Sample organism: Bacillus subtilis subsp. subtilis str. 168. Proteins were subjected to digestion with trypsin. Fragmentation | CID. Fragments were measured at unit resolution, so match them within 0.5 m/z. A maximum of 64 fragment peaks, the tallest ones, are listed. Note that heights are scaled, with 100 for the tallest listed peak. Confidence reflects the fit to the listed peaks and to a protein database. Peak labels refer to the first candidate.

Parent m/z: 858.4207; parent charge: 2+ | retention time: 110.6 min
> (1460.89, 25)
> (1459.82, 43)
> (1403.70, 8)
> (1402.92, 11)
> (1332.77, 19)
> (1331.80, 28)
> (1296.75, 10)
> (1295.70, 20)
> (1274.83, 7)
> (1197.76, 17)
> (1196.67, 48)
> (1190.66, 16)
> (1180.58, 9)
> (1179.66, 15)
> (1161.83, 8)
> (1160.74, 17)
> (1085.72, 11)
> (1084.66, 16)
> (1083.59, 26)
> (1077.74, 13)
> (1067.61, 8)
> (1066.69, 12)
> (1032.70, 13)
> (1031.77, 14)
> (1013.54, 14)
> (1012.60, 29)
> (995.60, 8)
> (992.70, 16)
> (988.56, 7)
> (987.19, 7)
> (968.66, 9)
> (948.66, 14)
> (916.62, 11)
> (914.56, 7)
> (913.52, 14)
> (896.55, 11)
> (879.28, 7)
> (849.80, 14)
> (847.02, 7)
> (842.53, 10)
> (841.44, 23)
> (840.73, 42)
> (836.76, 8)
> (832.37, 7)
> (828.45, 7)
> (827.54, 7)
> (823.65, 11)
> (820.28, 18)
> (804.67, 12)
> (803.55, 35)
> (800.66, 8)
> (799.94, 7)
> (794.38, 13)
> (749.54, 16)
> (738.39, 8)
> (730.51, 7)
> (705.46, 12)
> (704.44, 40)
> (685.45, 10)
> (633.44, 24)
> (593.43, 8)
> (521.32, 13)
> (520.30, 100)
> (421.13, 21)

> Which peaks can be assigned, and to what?
520.30 = y_4, 521.32 = y_4 13C, 633.44 = y_5, 685.45 = b_7, 704.44 = y_6, 705.46 = y_6 13C, 730.51 = y_14(2+), 803.55 = y_7, 804.67 = y_7 13C, 849.80 = p-18(2+), 896.55 = b_9-17, 913.52 = b_9, 914.56 = b_9 13C, 916.62 = y_8, 995.60 = b_10-17, 1012.60 = b_10, 1013.54 = b_10 13C, 1031.77 = y_9, 1083.59 = b_11, 1084.66 = b_11 13C, 1160.74 = y_10, 1161.83 = y_10 13C, 1179.66 = b_12-17, 1180.58 = b_12-17 13C, 1196.67 = b_12, 1197.76 = b_12 13C, 1274.83 = y_11, 1295.70 = b_13, 1296.75 = b_13 13C, 1331.80 = y_12, 1332.77 = y_12 13C, 1402.92 = y_13, 1459.82 = y_14, 1460.89 = y_14 13C

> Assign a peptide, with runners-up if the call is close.
(+57.02)-AQGAGNEDIVAIVMDR
Chance of being right: 0.85

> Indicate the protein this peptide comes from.
Surfactin synthase subunit 2 (srfAB, Q04747), residues 1540 to 1555.

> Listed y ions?
y4, y5, y6, y7, y8, y9, y10, y11, y12, y13 and y14.